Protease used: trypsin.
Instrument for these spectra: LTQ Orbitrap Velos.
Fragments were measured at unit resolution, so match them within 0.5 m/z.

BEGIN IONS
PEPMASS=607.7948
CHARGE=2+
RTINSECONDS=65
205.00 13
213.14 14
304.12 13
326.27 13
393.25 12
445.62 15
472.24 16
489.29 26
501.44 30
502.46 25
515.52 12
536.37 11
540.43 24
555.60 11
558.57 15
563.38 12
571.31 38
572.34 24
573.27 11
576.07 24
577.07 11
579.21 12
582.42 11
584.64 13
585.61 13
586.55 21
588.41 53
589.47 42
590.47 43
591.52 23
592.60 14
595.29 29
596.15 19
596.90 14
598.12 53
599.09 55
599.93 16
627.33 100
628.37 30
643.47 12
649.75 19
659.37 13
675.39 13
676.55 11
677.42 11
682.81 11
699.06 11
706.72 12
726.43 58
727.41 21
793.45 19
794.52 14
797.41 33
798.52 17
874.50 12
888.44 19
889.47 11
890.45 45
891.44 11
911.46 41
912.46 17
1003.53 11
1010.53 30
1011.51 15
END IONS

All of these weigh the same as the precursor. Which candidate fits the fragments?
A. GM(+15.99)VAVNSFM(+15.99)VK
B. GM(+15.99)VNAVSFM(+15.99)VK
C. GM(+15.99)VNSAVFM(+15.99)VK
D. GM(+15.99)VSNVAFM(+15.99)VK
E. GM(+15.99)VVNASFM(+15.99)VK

B, peptide GM(+15.99)VNAVSFM(+15.99)VK. Compare the matched b and y ions: 10 for A, 13 for B, 10 for C, 8 for D and 10 for E.

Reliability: very strong
Explained peaks: 627.33: y5; 726.43: y6; 599.09: prec-H2O++; 588.41: b6; 911.46: y8; 571.31: b6-NH3; 797.41: y7; 628.37: y5 M+1; 1010.53: y9; 489.29: b5; 540.43: y4; 727.41: y6 M+1; 798.52: y7 M+1; 912.46: y8 M+1; 472.24: b5-NH3; 1011.51: y9 M+1; 675.39: b7; 205.00: b2; 304.12: b3; 393.25: y3